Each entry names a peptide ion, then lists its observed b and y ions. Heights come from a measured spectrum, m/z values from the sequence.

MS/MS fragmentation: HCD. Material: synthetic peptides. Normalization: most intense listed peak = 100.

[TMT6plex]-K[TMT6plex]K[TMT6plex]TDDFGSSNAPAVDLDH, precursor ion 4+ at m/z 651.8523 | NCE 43
156.077 <100%> <y1>
271.104 <46%> <y2>
294.218 <1%> <b1^2+>
315.567 <1%> <b2^3+>
383.690 <7%> <y7^2+>
384.188 <22%> <y3>
387.592 <24%> <b4^3+>
425.934 <62%> <b5^3+>
472.847 <4%> <b2^2+>
474.957 <7%> <b6^3+>
493.964 <17%> <b7^3+>
499.215 <19%> <y4>
522.975 <12%> <b8^3+>
551.985 <4%> <b9^3+>
580.884 <32%> <b4^2+>
587.428 <6%> <b1>
590.000 <11%> <b10^3+>
598.283 <10%> <y5>
613.679 <2%> <b11^3+>
638.397 <59%> <b5^2+>
669.320 <11%> <y6>
711.932 <6%> <b6^2+>
740.442 <16%> <b7^2+>
766.373 <10%> <y7>
783.958 <9%> <b8^2+>
827.474 <5%> <b9^2+>
884.496 <14%> <b10^2+>
920.014 <3%> <b11^2+>

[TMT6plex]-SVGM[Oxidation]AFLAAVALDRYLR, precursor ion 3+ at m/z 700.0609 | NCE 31
304.187 <100%> <y4^2+>
691.365 <10%> <b5>
962.532 <20%> <b16^2+>
1491.808 <10%> <b13>

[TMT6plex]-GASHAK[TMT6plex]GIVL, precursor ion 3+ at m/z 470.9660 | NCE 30
132.102 <4%> <y1>
231.170 <22%> <y2>
291.664 <100%> <b4^2+>
327.182 <39%> <b5^2+>
358.229 <4%> <b2>
445.261 <35%> <b3>
505.811 <26%> <b6^2+>
534.322 <39%> <b7^2+>
582.320 <9%> <b4>
590.864 <48%> <b8^2+>
640.398 <9%> <b9^2+>
758.534 <13%> <y5>
829.571 <13%> <y6>

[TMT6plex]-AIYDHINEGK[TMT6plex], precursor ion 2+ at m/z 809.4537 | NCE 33
301.207 <33%> <b1>
376.276 <11%> <y1>
414.291 <35%> <b2>
433.297 <35%> <y2>
463.766 <5%> <y6^2+>
562.340 <10%> <y3>
577.355 <14%> <b3>
602.812 <2%> <y8^2+>
659.354 <10%> <y9^2+>
676.383 <51%> <y4>
692.382 <100%> <b4>
789.467 <22%> <y5>
829.441 <30%> <b5>
926.526 <71%> <y6>
942.525 <15%> <b6>
1041.553 <15%> <y7>
1056.568 <6%> <b7>
1185.610 <14%> <b8>
1204.616 <23%> <y8>
1242.632 <2%> <b9>
1317.700 <10%> <y9>

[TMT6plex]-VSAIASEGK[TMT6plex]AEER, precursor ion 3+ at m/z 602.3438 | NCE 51
175.119 <100%> <y1>
304.162 <54%> <y2>
329.239 <41%> <b1>
416.271 <74%> <b2>
433.204 <8%> <y3>
459.764 <5%> <y6^2+>
487.308 <98%> <b3>
504.241 <10%> <y4>
600.392 <39%> <b4>
671.429 <16%> <b5>
758.461 <7%> <b6>
887.504 <3%> <b7>
918.521 <7%> <y6>
944.525 <3%> <b8>
1134.595 <5%> <y8>
1205.632 <8%> <y9>
1318.716 <3%> <y10>
1476.786 <2%> <y12>

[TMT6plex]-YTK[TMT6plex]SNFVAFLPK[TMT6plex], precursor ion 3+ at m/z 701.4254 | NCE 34
237.168 <6%> <y2^2+>
293.710 <1%> <y3^2+>
376.276 <9%> <y1>
393.234 <4%> <b1>
426.273 <3%> <b3^2+>
469.789 <3%> <b4^2+>
473.328 <100%> <y2>
494.281 <1%> <b2>
526.811 <19%> <b5^2+>
600.345 <39%> <b6^2+>
649.879 <51%> <b7^2+>
685.398 <67%> <b8^2+>
733.481 <13%> <y4>
758.932 <41%> <b9^2+>
804.518 <16%> <y5>
815.474 <21%> <b10^2+>
855.521 <2%> <y11^2+>
903.586 <3%> <y6>

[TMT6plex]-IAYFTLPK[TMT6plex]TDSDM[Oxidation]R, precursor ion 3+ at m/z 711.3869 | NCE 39
175.119 <48%> <y1>
322.154 <100%> <y2>
343.254 <96%> <b1>
414.291 <80%> <b2>
524.213 <12%> <y4>
577.355 <56%> <b3>
597.803 <4%> <y8^2+>
696.936 <12%> <b8^2+>
724.423 <36%> <b4>
804.974 <32%> <b10^2+>
825.471 <40%> <b5>
906.003 <72%> <b12^2+>
938.555 <16%> <b6>

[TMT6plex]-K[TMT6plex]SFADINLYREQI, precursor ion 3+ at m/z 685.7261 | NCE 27
132.102 <1%> <y1>
260.160 <1%> <y2>
294.218 <6%> <b1^2+>
337.734 <6%> <b2^2+>
411.268 <11%> <b3^2+>
446.786 <15%> <b4^2+>
504.300 <100%> <b5^2+>
545.304 <3%> <y4>
560.842 <21%> <b6^2+>
617.863 <24%> <b7^2+>
674.405 <28%> <b8^2+>
708.367 <10%> <y5>
755.937 <7%> <b9^2+>
821.452 <4%> <y6>
898.509 <1%> <b11^2+>
935.495 <8%> <y7>
1048.579 <20%> <y8>
1163.605 <3%> <y9>
1234.643 <3%> <y10>

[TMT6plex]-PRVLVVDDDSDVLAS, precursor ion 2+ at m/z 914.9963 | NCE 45
106.050 <7%> <y1>
177.087 <7%> <y2>
483.324 <14%> <b2>
504.824 <69%> <b7^2+>
562.337 <66%> <b8^2+>
582.393 <7%> <b3>
619.851 <100%> <b9^2+>
663.367 <13%> <b10^2+>
695.477 <24%> <b4>
720.880 <58%> <b11^2+>
794.545 <31%> <b5>
893.613 <7%> <b6>
1008.640 <39%> <b7>
1123.667 <18%> <b8>
1238.694 <19%> <b9>
1440.753 <19%> <b11>

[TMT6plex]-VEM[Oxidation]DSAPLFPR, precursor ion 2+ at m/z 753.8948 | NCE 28
272.172 <33%> <y2>
329.239 <50%> <b1>
458.281 <33%> <b2>
629.377 <17%> <y5>
720.344 <50%> <b4>
787.446 <100%> <y7>
878.413 <17%> <b6>

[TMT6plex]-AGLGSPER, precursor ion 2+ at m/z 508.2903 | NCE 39
175.119 <100%> <y1>
301.207 <20%> <b1>
304.162 <5%> <y2>
358.229 <12%> <b2>
401.214 <9%> <y3>
471.313 <15%> <b3>
488.246 <4%> <y4>
528.334 <28%> <b4>
545.268 <10%> <y5>
615.366 <73%> <b5>
715.373 <22%> <y7>
841.462 <31%> <b7>

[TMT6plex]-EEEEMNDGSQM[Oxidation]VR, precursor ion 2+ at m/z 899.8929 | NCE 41
175.119 <76%> <y1>
274.187 <27%> <y2>
359.213 <64%> <b1>
488.255 <55%> <b2>
617.298 <60%> <b3>
693.335 <5%> <y6>
746.341 <100%> <b4>
877.381 <44%> <b5>
991.424 <25%> <b6>
1106.451 <53%> <b7>
1163.472 <13%> <b8>
1250.504 <13%> <b9>

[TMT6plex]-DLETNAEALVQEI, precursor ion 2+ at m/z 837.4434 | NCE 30
132.102 <16%> <y1>
345.197 <7%> <b1>
389.203 <23%> <y3>
488.271 <8%> <y4>
587.324 <14%> <b3>
688.371 <10%> <b4>
802.414 <19%> <b5>
873.452 <23%> <b6>
1002.494 <36%> <b7>
1073.531 <100%> <b8>
1186.615 <82%> <b9>
1285.684 <66%> <b10>
1413.742 <5%> <b11>

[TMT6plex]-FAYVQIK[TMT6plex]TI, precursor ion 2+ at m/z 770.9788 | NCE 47
377.239 <88%> <b1>
448.276 <100%> <b2>
590.407 <18%> <y3>
611.339 <75%> <b3>
703.492 <7%> <y4>
710.407 <26%> <b4>
831.550 <3%> <y5>
838.466 <21%> <b5>
930.619 <1%> <y6>
951.550 <2%> <b6>